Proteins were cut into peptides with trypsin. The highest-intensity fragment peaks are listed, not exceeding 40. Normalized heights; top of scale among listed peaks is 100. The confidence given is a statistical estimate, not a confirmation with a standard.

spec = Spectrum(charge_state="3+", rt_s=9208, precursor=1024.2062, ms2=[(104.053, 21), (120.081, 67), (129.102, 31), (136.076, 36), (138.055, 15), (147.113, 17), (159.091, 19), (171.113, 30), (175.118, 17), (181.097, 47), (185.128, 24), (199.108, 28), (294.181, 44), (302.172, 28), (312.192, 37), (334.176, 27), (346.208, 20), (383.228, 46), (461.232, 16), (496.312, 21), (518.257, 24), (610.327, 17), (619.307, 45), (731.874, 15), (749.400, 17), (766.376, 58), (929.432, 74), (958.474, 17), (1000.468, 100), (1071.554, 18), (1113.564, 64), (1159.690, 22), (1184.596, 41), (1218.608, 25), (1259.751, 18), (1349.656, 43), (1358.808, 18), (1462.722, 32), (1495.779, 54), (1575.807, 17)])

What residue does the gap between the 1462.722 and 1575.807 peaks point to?
The distance between the peaks is 113.085, which fits the residue mass of leucine or isoleucine (L/I), 113.084.

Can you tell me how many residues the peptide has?
A total of 27 residues.

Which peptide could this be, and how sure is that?
YGLLYYNALFMILPTLAIAYFTGDAQK
Est. probability: 99%
Other possibilities: -

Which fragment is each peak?
ion	m/z
y9	1000.468
y8	929.432
immonium F	120.081
y10	1113.564
y7	766.376
y14	1495.779
int(PT-H2O)	181.097
int(PTLA)	383.228
y6	619.307
int(LPT-H2O)	294.181
b11	1349.656
y11	1184.596
int(LPT)	312.192
immonium Y	136.076
b12	1462.722
y1-H2O	129.102
int(GL)	171.113
int(PT)	199.108
b3	334.176
b10	1218.608
y5	518.257
int(AL)	185.128
immonium M	104.053
int(PTLAI)	496.312
y3	346.208
b9	1071.554
b5	610.327
b13	1575.807
b8	958.474
y1	147.113
y4	461.232

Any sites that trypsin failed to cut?
No, none.

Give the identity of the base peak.
mz=1000.468; ion=y9; description=the last 9 residues (AYFTGDAQK), charge 1+